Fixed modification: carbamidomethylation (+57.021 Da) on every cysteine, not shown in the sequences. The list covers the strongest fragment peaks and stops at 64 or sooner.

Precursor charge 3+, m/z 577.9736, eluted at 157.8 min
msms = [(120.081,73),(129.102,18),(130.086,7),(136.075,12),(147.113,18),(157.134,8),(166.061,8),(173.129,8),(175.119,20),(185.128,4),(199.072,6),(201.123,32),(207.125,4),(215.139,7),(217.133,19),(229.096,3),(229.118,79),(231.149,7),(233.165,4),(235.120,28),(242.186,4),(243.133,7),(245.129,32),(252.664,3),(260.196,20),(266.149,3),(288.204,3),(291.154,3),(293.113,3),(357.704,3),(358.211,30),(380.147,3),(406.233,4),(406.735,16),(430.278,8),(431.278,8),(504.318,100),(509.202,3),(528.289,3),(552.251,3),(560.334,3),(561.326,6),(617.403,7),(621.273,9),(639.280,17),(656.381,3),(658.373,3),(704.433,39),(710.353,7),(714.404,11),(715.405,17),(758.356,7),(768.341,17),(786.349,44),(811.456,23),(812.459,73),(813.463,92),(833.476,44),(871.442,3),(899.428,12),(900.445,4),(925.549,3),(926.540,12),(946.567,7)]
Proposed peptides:
- KMYESFIESLPFLK [99%]
PTMs: none; Monoisotopic mass: 1730.8953 Da; Intensity explained: 46%; Bonds covered: 9 of 13; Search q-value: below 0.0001
Peak labels:
y_1	147.113
y_2	260.196
y_4	504.318
y_4^2+	252.664
y_5	617.403
y_6	704.433
y_7	833.476
y_8	946.567
b_4	552.251
b_5	639.280
b_6	786.349
b_7	899.428
y_1-H2O	129.102
y_1-NH3	130.086
y_2-H2O	242.186
b_5-H2O	621.273
b_6-H2O	768.341
a_6	758.356
a_7	871.442
internal-LPF	358.211
internal-YES	380.147
immonium F	120.081
immonium Y	136.075

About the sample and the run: Source organism: Mus musculus. Whole brain lysate pretreated with GDP or GTPγS; anti-Gαo or control IgG crosslinked-bead IP; short SDS-PAGE gel plug, in-gel trypsin digestion; nanoACQUITY UPLC C18, Q Exactive Plus DDA HCD. Digestion protease: trypsin. MS/MS acquired on Q Exactive Plus.